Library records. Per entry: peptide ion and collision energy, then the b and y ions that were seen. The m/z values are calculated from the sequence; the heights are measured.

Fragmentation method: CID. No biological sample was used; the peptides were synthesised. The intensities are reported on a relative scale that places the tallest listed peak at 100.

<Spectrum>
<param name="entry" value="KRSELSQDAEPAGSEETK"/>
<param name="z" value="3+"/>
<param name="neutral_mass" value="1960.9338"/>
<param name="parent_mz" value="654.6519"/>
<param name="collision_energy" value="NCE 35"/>
<peakList>
<Peak Mz="818.39" ab="100" label="y8"/>
<Peak Mz="572.78" ab="91" label="b10^2+"/>
<Peak Mz="409.70" ab="39" label="y8^2+"/>
<Peak Mz="472.74" ab="27" label="b8^2+"/>
<Peak Mz="1144.56" ab="19" label="b10"/>
<Peak Mz="857.90" ab="11" label="b16^2+"/>
<Peak Mz="947.43" ab="10" label="y9"/>
<Peak Mz="1018.47" ab="10" label="y10"/>
<Peak Mz="508.26" ab="9" label="b9^2+"/>
<Peak Mz="721.34" ab="9" label="y7"/>
<Peak Mz="248.16" ab="5" label="y2"/>
<Peak Mz="621.31" ab="5" label="b11^2+"/>
<Peak Mz="614.36" ab="4" label="b5"/>
<Peak Mz="908.42" ab="4" label="b17^2+"/>
<Peak Mz="1015.52" ab="4" label="b9"/>
<Peak Mz="415.23" ab="3" label="b7^2+"/>
<Peak Mz="944.48" ab="3" label="b8"/>
<Peak Mz="1133.50" ab="3" label="y11"/>
<Peak Mz="474.22" ab="2" label="y9^2+"/>
<Peak Mz="506.25" ab="2" label="y4"/>
<Peak Mz="593.28" ab="2" label="y5"/>
<Peak Mz="685.34" ab="2" label="b13^2+"/>
<Peak Mz="701.39" ab="2" label="b6"/>
<Peak Mz="793.38" ab="2" label="b15^2+"/>
<Peak Mz="829.45" ab="2" label="b7"/>
<Peak Mz="917.43" ab="2" label="y17^2+"/>
<Peak Mz="377.20" ab="1" label="y3"/>
<Peak Mz="501.28" ab="1" label="b4"/>
</peakList>
</Spectrum>

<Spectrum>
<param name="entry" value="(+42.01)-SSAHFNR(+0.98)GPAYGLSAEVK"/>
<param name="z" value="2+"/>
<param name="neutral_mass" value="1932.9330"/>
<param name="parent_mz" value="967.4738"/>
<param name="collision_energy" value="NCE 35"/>
<peakList>
<Peak Mz="1091.57" ab="100" label="y11"/>
<Peak Mz="937.50" ab="29" label="y9"/>
<Peak Mz="1034.55" ab="15" label="y10"/>
<Peak Mz="703.40" ab="13" label="y7"/>
<Peak Mz="425.18" ab="12" label="b4"/>
<Peak Mz="572.25" ab="12" label="b5"/>
<Peak Mz="686.29" ab="11" label="b6"/>
<Peak Mz="1231.55" ab="11" label="b11"/>
<Peak Mz="823.92" ab="10" label="y15^2+"/>
<Peak Mz="866.46" ab="9" label="y8"/>
<Peak Mz="1362.70" ab="9" label="y13"/>
<Peak Mz="1509.77" ab="7" label="y14"/>
<Peak Mz="533.29" ab="6" label="y5"/>
<Peak Mz="1401.65" ab="6" label="b13"/>
<Peak Mz="900.40" ab="5" label="b8"/>
<Peak Mz="1068.49" ab="5" label="b10"/>
<Peak Mz="1688.77" ab="5" label="b16"/>
<Peak Mz="843.37" ab="4" label="b7"/>
<Peak Mz="1248.66" ab="4" label="y12"/>
<Peak Mz="859.44" ab="3" label="y16^2+"/>
<Peak Mz="446.26" ab="2" label="y4"/>
<Peak Mz="644.79" ab="2" label="b12^2+"/>
<Peak Mz="646.38" ab="2" label="y6"/>
<Peak Mz="844.89" ab="2" label="b16^2+"/>
<Peak Mz="902.95" ab="2" label="y17^2+"/>
<Peak Mz="1288.57" ab="2" label="b12"/>
<Peak Mz="1646.83" ab="2" label="y15"/>
<Peak Mz="1787.83" ab="2" label="b17"/>
<Peak Mz="375.22" ab="1" label="y3"/>
<Peak Mz="534.75" ab="1" label="b10^2+"/>
<Peak Mz="701.33" ab="1" label="b13^2+"/>
<Peak Mz="894.42" ab="1" label="b17^2+"/>
<Peak Mz="1488.69" ab="1" label="b14"/>
<Peak Mz="1559.72" ab="1" label="b15"/>
</peakList>
</Spectrum>

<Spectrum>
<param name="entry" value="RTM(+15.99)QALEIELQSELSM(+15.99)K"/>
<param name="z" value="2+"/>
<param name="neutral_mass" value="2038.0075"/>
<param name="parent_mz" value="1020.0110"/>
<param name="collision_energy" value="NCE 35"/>
<peakList>
<Peak Mz="1088.54" ab="100" label="b9"/>
<Peak Mz="959.50" ab="98" label="b8"/>
<Peak Mz="1545.76" ab="87" label="b13"/>
<Peak Mz="1329.68" ab="81" label="b11"/>
<Peak Mz="846.41" ab="73" label="b7"/>
<Peak Mz="1658.84" ab="70" label="b14"/>
<Peak Mz="1201.62" ab="65" label="b10"/>
<Peak Mz="951.48" ab="56" label="y8"/>
<Peak Mz="1193.61" ab="55" label="y10"/>
<Peak Mz="1080.52" ab="49" label="y9"/>
<Peak Mz="710.34" ab="47" label="y6"/>
<Peak Mz="717.37" ab="34" label="b6"/>
<Peak Mz="946.96" ab="31" label="b16^2+"/>
<Peak Mz="494.26" ab="28" label="y4"/>
<Peak Mz="838.40" ab="28" label="y7"/>
<Peak Mz="1745.87" ab="28" label="b15"/>
<Peak Mz="381.18" ab="26" label="y3"/>
<Peak Mz="1322.65" ab="25" label="y11"/>
<Peak Mz="1416.72" ab="24" label="b12"/>
<Peak Mz="829.92" ab="16" label="b14^2+"/>
<Peak Mz="604.29" ab="14" label="b5"/>
<Peak Mz="544.77" ab="13" label="b9^2+"/>
<Peak Mz="665.35" ab="12" label="b11^2+"/>
<Peak Mz="623.31" ab="11" label="y5"/>
<Peak Mz="718.37" ab="11" label="y12^2+"/>
<Peak Mz="1435.73" ab="11" label="y12"/>
<Peak Mz="708.86" ab="10" label="b12^2+"/>
<Peak Mz="773.38" ab="10" label="b13^2+"/>
<Peak Mz="941.96" ab="9" label="y16^2+"/>
<Peak Mz="1506.77" ab="9" label="y13"/>
<Peak Mz="873.44" ab="8" label="b15^2+"/>
<Peak Mz="476.24" ab="7" label="y8^2+"/>
<Peak Mz="891.44" ab="6" label="y15^2+"/>
<Peak Mz="294.15" ab="5" label="y2"/>
<Peak Mz="533.25" ab="5" label="b4"/>
<Peak Mz="540.77" ab="5" label="y9^2+"/>
<Peak Mz="601.32" ab="5" label="b10^2+"/>
<Peak Mz="1892.91" ab="5" label="b16"/>
<Peak Mz="405.19" ab="2" label="b3"/>
<Peak Mz="480.25" ab="2" label="b8^2+"/>
<Peak Mz="753.89" ab="2" label="y13^2+"/>
<Peak Mz="1781.87" ab="2" label="y15"/>
<Peak Mz="1882.91" ab="2" label="y16"/>
<Peak Mz="1634.83" ab="1" label="y14"/>
</peakList>
</Spectrum>

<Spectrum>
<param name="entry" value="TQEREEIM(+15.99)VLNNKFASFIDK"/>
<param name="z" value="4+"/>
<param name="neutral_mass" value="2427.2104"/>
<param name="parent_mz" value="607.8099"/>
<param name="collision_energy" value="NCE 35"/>
<peakList>
<Peak Mz="733.71" ab="100" label="y18^3+"/>
<Peak Mz="771.90" ab="48" label="y13^2+"/>
<Peak Mz="698.39" ab="37" label="y12^2+"/>
<Peak Mz="592.31" ab="32" label="y10^2+"/>
<Peak Mz="773.34" ab="23" label="b6"/>
<Peak Mz="648.85" ab="22" label="y11^2+"/>
<Peak Mz="801.40" ab="16" label="b13^2+"/>
<Peak Mz="517.23" ab="15" label="b8^2+"/>
<Peak Mz="552.63" ab="14" label="y14^3+"/>
<Peak Mz="515.26" ab="13" label="b4"/>
<Peak Mz="690.69" ab="11" label="y17^3+"/>
<Peak Mz="776.39" ab="10" label="y19^3+"/>
<Peak Mz="828.44" ab="10" label="y14^2+"/>
<Peak Mz="827.43" ab="9" label="y7"/>
<Peak Mz="443.72" ab="8" label="b7^2+"/>
<Peak Mz="566.77" ab="8" label="b9^2+"/>
<Peak Mz="886.43" ab="8" label="b7"/>
<Peak Mz="230.11" ab="7" label="b2"/>
<Peak Mz="680.36" ab="7" label="y6"/>
<Peak Mz="583.63" ab="6" label="b14^3+"/>
<Peak Mz="387.17" ab="4" label="b6^2+"/>
<Peak Mz="535.29" ab="4" label="y9^2+"/>
<Peak Mz="414.22" ab="3" label="y7^2+"/>
<Peak Mz="595.65" ab="3" label="y15^3+"/>
<Peak Mz="522.29" ab="2" label="y4"/>
<Peak Mz="737.35" ab="2" label="b12^2+"/>
<Peak Mz="892.97" ab="2" label="y15^2+"/>
<Peak Mz="910.45" ab="2" label="b15^2+"/>
<Peak Mz="1027.50" ab="2" label="b17^2+"/>
<Peak Mz="262.14" ab="1" label="y2"/>
<Peak Mz="375.22" ab="1" label="y3"/>
<Peak Mz="432.90" ab="1" label="y11^3+"/>
<Peak Mz="478.27" ab="1" label="y8^2+"/>
<Peak Mz="623.31" ab="1" label="b10^2+"/>
<Peak Mz="644.30" ab="1" label="b5"/>
<Peak Mz="685.34" ab="1" label="b17^3+"/>
<Peak Mz="874.94" ab="1" label="b14^2+"/>
<Peak Mz="953.97" ab="1" label="b16^2+"/>
<Peak Mz="1033.46" ab="1" label="b8"/>
</peakList>
</Spectrum>

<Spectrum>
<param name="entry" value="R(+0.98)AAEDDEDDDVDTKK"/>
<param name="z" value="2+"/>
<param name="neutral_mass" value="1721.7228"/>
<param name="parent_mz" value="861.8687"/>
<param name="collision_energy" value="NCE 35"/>
<peakList>
<Peak Mz="783.33" ab="100" label="y14^2+"/>
<Peak Mz="705.38" ab="15" label="y6"/>
<Peak Mz="820.40" ab="13" label="y7"/>
<Peak Mz="747.81" ab="11" label="y13^2+"/>
<Peak Mz="1064.47" ab="10" label="y9"/>
<Peak Mz="1179.50" ab="10" label="y10"/>
<Peak Mz="376.26" ab="9" label="y3"/>
<Peak Mz="1294.53" ab="7" label="y11"/>
<Peak Mz="491.28" ab="5" label="y4"/>
<Peak Mz="590.35" ab="5" label="y5"/>
<Peak Mz="903.33" ab="4" label="b8"/>
<Peak Mz="935.43" ab="4" label="y8"/>
<Peak Mz="1133.39" ab="4" label="b10"/>
<Peak Mz="1018.36" ab="3" label="b9"/>
<Peak Mz="1232.45" ab="3" label="b11"/>
<Peak Mz="1347.48" ab="3" label="b12"/>
<Peak Mz="1423.57" ab="3" label="y12"/>
<Peak Mz="544.24" ab="2" label="b5"/>
<Peak Mz="659.26" ab="2" label="b6"/>
<Peak Mz="674.24" ab="2" label="b12^2+"/>
<Peak Mz="712.29" ab="2" label="y12^2+"/>
<Peak Mz="1494.61" ab="2" label="y13"/>
<Peak Mz="509.68" ab="1" label="b9^2+"/>
<Peak Mz="616.73" ab="1" label="b11^2+"/>
<Peak Mz="647.77" ab="1" label="y11^2+"/>
</peakList>
</Spectrum>

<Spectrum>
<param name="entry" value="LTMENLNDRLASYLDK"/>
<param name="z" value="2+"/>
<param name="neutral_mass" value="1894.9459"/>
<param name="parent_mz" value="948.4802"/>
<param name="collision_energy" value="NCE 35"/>
<peakList>
<Peak Mz="1271.64" ab="100" label="b11"/>
<Peak Mz="965.54" ab="65" label="y8"/>
<Peak Mz="1749.85" ab="63" label="b15"/>
<Peak Mz="1634.82" ab="55" label="b14"/>
<Peak Mz="931.42" ab="54" label="b8"/>
<Peak Mz="1521.74" ab="51" label="b13"/>
<Peak Mz="711.37" ab="47" label="y12^2+"/>
<Peak Mz="625.32" ab="44" label="y5"/>
<Peak Mz="1194.61" ab="43" label="y10"/>
<Peak Mz="1358.67" ab="36" label="b12"/>
<Peak Mz="841.41" ab="30" label="y14^2+"/>
<Peak Mz="538.29" ab="28" label="y4"/>
<Peak Mz="891.94" ab="28" label="y15^2+"/>
<Peak Mz="696.36" ab="26" label="y6"/>
<Peak Mz="1200.60" ab="25" label="b10"/>
<Peak Mz="1421.74" ab="24" label="y12"/>
<Peak Mz="1087.52" ab="22" label="b9"/>
<Peak Mz="809.44" ab="21" label="y7"/>
<Peak Mz="375.22" ab="20" label="y3"/>
<Peak Mz="775.89" ab="16" label="y13^2+"/>
<Peak Mz="875.43" ab="15" label="b15^2+"/>
<Peak Mz="702.35" ab="12" label="b6"/>
<Peak Mz="1080.57" ab="12" label="y9"/>
<Peak Mz="1307.70" ab="11" label="y11"/>
<Peak Mz="589.27" ab="8" label="b5"/>
<Peak Mz="761.37" ab="7" label="b13^2+"/>
<Peak Mz="544.26" ab="6" label="b9^2+"/>
<Peak Mz="1550.78" ab="6" label="y13"/>
<Peak Mz="817.91" ab="5" label="b14^2+"/>
<Peak Mz="636.32" ab="4" label="b11^2+"/>
<Peak Mz="679.84" ab="4" label="b12^2+"/>
<Peak Mz="1681.82" ab="3" label="y14"/>
<Peak Mz="475.22" ab="2" label="b4"/>
<Peak Mz="483.27" ab="2" label="y8^2+"/>
<Peak Mz="654.35" ab="1" label="y11^2+"/>
<Peak Mz="816.39" ab="1" label="b7"/>
<Peak Mz="1782.87" ab="1" label="y15"/>
</peakList>
</Spectrum>

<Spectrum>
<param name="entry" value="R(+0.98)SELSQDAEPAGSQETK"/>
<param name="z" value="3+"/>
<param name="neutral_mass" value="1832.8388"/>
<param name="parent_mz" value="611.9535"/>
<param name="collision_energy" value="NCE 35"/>
<peakList>
<Peak Mz="409.19" ab="100" label="b7^2+"/>
<Peak Mz="509.23" ab="58" label="b9^2+"/>
<Peak Mz="817.41" ab="49" label="y8"/>
<Peak Mz="1017.48" ab="31" label="y10"/>
<Peak Mz="593.27" ab="19" label="b11^2+"/>
<Peak Mz="444.71" ab="12" label="b8^2+"/>
<Peak Mz="649.32" ab="11" label="y6"/>
<Peak Mz="557.75" ab="8" label="b10^2+"/>
<Peak Mz="888.41" ab="8" label="b8"/>
<Peak Mz="592.29" ab="7" label="y5"/>
<Peak Mz="473.73" ab="5" label="y9^2+"/>
<Peak Mz="793.85" ab="5" label="b15^2+"/>
<Peak Mz="844.37" ab="5" label="b16^2+"/>
<Peak Mz="702.34" ab="4" label="b6"/>
<Peak Mz="720.35" ab="4" label="y7"/>
<Peak Mz="566.76" ab="3" label="y11^2+"/>
<Peak Mz="729.33" ab="3" label="b14^2+"/>
<Peak Mz="487.25" ab="2" label="b4"/>
<Peak Mz="505.26" ab="2" label="y4"/>
<Peak Mz="574.28" ab="2" label="b5"/>
<Peak Mz="621.78" ab="2" label="b12^2+"/>
<Peak Mz="665.30" ab="2" label="b13^2+"/>
<Peak Mz="795.37" ab="2" label="y15^2+"/>
<Peak Mz="946.45" ab="2" label="y9"/>
<Peak Mz="248.16" ab="1" label="y2"/>
<Peak Mz="377.20" ab="1" label="y3"/>
</peakList>
</Spectrum>

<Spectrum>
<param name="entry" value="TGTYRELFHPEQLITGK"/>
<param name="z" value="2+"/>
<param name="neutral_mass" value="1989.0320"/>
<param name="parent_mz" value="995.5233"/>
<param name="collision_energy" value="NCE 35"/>
<peakList>
<Peak Mz="885.50" ab="100" label="y8"/>
<Peak Mz="1022.56" ab="52" label="y9"/>
<Peak Mz="1169.63" ab="41" label="y10"/>
<Peak Mz="1105.54" ab="40" label="b9"/>
<Peak Mz="1411.76" ab="34" label="y12"/>
<Peak Mz="1282.72" ab="26" label="y11"/>
<Peak Mz="968.48" ab="21" label="b8"/>
<Peak Mz="1685.86" ab="20" label="b14"/>
<Peak Mz="659.41" ab="8" label="y6"/>
<Peak Mz="706.38" ab="8" label="y12^2+"/>
<Peak Mz="1331.64" ab="8" label="b11"/>
<Peak Mz="305.18" ab="7" label="y3"/>
<Peak Mz="821.42" ab="7" label="b7"/>
<Peak Mz="893.96" ab="7" label="b15^2+"/>
<Peak Mz="916.49" ab="7" label="y15^2+"/>
<Peak Mz="418.27" ab="6" label="y4"/>
<Peak Mz="784.43" ab="6" label="y13^2+"/>
<Peak Mz="786.89" ab="6" label="b13^2+"/>
<Peak Mz="843.44" ab="6" label="b14^2+"/>
<Peak Mz="1572.78" ab="6" label="b13"/>
<Peak Mz="423.19" ab="5" label="b4"/>
<Peak Mz="865.96" ab="5" label="y14^2+"/>
<Peak Mz="922.47" ab="5" label="b16^2+"/>
<Peak Mz="531.35" ab="4" label="y5"/>
<Peak Mz="788.45" ab="4" label="y7"/>
<Peak Mz="945.00" ab="4" label="y16^2+"/>
<Peak Mz="1459.70" ab="4" label="b12"/>
<Peak Mz="641.86" ab="3" label="y11^2+"/>
<Peak Mz="666.32" ab="3" label="b11^2+"/>
<Peak Mz="1786.91" ab="3" label="b15"/>
<Peak Mz="708.33" ab="2" label="b6"/>
<Peak Mz="730.35" ab="2" label="b12^2+"/>
<Peak Mz="601.80" ab="1" label="b10^2+"/>
</peakList>
</Spectrum>

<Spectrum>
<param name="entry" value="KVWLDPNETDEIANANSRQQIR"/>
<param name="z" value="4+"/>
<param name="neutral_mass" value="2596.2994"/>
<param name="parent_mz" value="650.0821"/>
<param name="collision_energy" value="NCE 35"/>
<peakList>
<Peak Mz="579.31" ab="100" label="y10^2+"/>
<Peak Mz="635.85" ab="47" label="y11^2+"/>
<Peak Mz="700.42" ab="30" label="y5"/>
<Peak Mz="543.79" ab="29" label="y9^2+"/>
<Peak Mz="757.89" ab="24" label="y13^2+"/>
<Peak Mz="642.36" ab="21" label="b5"/>
<Peak Mz="756.37" ab="21" label="b13^2+"/>
<Peak Mz="808.41" ab="21" label="y14^2+"/>
<Peak Mz="544.32" ab="19" label="y4"/>
<Peak Mz="720.85" ab="17" label="b12^2+"/>
<Peak Mz="664.31" ab="16" label="b11^2+"/>
<Peak Mz="486.77" ab="15" label="y8^2+"/>
<Peak Mz="599.79" ab="15" label="b10^2+"/>
<Peak Mz="542.28" ab="12" label="b9^2+"/>
<Peak Mz="787.45" ab="12" label="y6"/>
<Peak Mz="527.33" ab="11" label="b4"/>
<Peak Mz="691.00" ab="9" label="y18^3+"/>
<Peak Mz="813.39" ab="9" label="b14^2+"/>
<Peak Mz="539.28" ab="7" label="y14^3+"/>
<Peak Mz="685.34" ab="7" label="b18^3+"/>
<Peak Mz="491.75" ab="6" label="b8^2+"/>
<Peak Mz="414.25" ab="5" label="b3"/>
<Peak Mz="505.59" ab="4" label="y13^3+"/>
<Peak Mz="451.25" ab="3" label="y7^2+"/>
<Peak Mz="582.29" ab="3" label="y15^3+"/>
<Peak Mz="739.41" ab="3" label="b6"/>
<Peak Mz="790.72" ab="3" label="y20^3+"/>
<Peak Mz="853.46" ab="3" label="b7"/>
<Peak Mz="872.93" ab="3" label="y15^2+"/>
<Peak Mz="982.50" ab="3" label="b8"/>
<Peak Mz="424.24" ab="2" label="y11^3+"/>
<Peak Mz="467.25" ab="2" label="y12^3+"/>
<Peak Mz="620.30" ab="2" label="y16^3+"/>
<Peak Mz="728.69" ab="2" label="y19^3+"/>
<Peak Mz="848.91" ab="2" label="b15^2+"/>
<Peak Mz="901.50" ab="2" label="y7"/>
<Peak Mz="929.95" ab="2" label="y16^2+"/>
<Peak Mz="1083.55" ab="2" label="b9"/>
<Peak Mz="228.17" ab="1" label="b2"/>
<Peak Mz="386.54" ab="1" label="y10^3+"/>
<Peak Mz="823.74" ab="1" label="y21^3+"/>
<Peak Mz="1198.57" ab="1" label="b10"/>
<Peak Mz="1327.62" ab="1" label="b11"/>
</peakList>
</Spectrum>